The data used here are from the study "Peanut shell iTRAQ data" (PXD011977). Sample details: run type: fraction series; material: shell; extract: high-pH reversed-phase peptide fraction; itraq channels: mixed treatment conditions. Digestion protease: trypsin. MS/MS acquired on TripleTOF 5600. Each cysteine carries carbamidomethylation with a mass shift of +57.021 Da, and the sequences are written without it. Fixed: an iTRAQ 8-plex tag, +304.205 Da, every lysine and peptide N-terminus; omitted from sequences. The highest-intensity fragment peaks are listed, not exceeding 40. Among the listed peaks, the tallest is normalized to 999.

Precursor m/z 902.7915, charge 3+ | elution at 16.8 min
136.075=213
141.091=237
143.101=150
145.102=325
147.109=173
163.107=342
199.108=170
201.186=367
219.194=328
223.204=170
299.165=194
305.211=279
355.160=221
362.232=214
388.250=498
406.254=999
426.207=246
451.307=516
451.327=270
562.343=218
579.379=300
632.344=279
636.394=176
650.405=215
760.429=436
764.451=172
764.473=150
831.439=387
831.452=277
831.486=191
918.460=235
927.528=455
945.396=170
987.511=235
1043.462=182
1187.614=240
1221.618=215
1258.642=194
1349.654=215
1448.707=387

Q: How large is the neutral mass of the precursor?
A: Using (m/z − 1.00728) × 3, the mass is 2705.353 Da.

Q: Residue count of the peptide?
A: A total of 19 residues.

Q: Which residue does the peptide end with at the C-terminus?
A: K (lysine).

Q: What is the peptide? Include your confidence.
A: TPEQASSSEQVAEMYNAQK - very strong, 99%

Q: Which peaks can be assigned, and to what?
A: imm. Y (136.08), cleaved tag (305.21), internal-PEQ (355.16), b1 (406.25), y2-NH3 (562.34), y2 (579.38), b3 (632.34), y3 (650.41), b4 (760.43), y4 (764.45), b5 (831.45), y5 (927.53), b7-H2O (987.51), y7 (1187.61), y8 (1258.64), b10 (1349.65), b11 (1448.71)